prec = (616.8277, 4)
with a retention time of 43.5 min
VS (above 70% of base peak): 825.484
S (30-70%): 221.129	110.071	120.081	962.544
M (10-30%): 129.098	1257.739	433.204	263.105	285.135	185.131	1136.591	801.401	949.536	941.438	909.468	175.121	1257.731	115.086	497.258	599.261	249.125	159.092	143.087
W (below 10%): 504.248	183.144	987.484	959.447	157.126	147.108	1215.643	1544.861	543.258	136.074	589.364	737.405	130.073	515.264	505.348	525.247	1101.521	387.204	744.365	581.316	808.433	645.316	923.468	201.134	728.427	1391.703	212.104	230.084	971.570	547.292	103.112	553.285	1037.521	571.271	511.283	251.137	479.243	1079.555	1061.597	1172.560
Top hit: TFEYEHLTSVPVVHPIPITER 90%
PTMs: none
Monoisotopic mass: 2463.2798 Da
Precursor error: +0.8 ppm
Explained intensity: 46%
Order not shown by the fragments: T1-F2, E3-L7, T8-V10, P11-V12, I16-E20
Identified fragments:
ion	m/z
y1	175.12
y6	728.43
y7	825.48
y8	962.54
y9	1061.60
y11	1257.73
y14	1544.86
b2	249.13
y3-H2O	387.20
y4-NH3++	251.14
b20-H2O++	1136.59
a2	221.13
internal YEHL	543.26
immonium H	110.07
immonium F	120.08
immonium Y	136.07

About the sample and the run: The peptides come from proteins digested with trypsin.